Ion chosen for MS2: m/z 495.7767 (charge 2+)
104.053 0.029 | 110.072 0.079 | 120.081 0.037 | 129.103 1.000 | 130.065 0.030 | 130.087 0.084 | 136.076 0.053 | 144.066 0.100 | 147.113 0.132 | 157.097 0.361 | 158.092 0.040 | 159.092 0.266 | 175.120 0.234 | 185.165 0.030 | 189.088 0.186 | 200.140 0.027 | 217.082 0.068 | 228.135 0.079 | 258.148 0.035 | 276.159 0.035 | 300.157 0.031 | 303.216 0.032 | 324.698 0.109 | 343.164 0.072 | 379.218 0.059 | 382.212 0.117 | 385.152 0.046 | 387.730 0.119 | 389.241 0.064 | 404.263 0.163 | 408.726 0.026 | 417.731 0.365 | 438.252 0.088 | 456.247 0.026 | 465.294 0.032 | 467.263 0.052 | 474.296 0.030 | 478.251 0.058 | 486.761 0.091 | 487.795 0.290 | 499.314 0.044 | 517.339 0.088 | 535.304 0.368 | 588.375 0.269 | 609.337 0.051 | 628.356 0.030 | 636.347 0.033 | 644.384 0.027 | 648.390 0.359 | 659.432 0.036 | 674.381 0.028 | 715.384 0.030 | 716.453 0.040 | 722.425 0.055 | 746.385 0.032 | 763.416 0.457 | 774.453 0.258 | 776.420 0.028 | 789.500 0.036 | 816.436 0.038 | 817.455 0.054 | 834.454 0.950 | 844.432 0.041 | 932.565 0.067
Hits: {"GVADLMTKR": "99%"}
Formula: C41H75N13O13S | Calculated mass: 989.5328 Da | Intensity explained: 60% | Bond coverage: 8 of 8 | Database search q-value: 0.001 | Source protein: inorganic diphosphatase (ppaC, Q72BJ9) | Position in protein: 21-29 | Precursor neutral mass: 989.539 Da | Cleavage: one end was not made by the enzyme | Order not fixed by the main ion series: none
Matched peaks:
- 175.120: y1
- 303.216: y2
- 404.263: y3
- 535.304: y4
- 648.390: y5
- 324.698: y5^2
- 763.416: y6
- 382.212: y6^2
- 834.454: y7
- 417.731: y7^2
- 467.263: y8^2
- 157.097: b2
- 228.135: b3
- 343.164: b4
- 456.247: b5
- 816.436: b8
- 158.092: y1-17
- 746.385: y6-17
- 129.103: a2
- 200.140: a3
- 300.157: internal-ADL
- 104.053: Imm-M

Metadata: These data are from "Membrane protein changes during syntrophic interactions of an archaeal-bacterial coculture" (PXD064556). Organisms in this study: Nitratidesulfovibrio vulgaris str. Hildenborough and Methanococcus maripaludis S2. Conditions of this sample: material: whole cells; medium: CCMA medium, anaerobic, 37 °C; time: stationary phase. The protease here was trypsin. The fragmentation method was HCD, and the measurements were made on Orbitrap Exploris 480.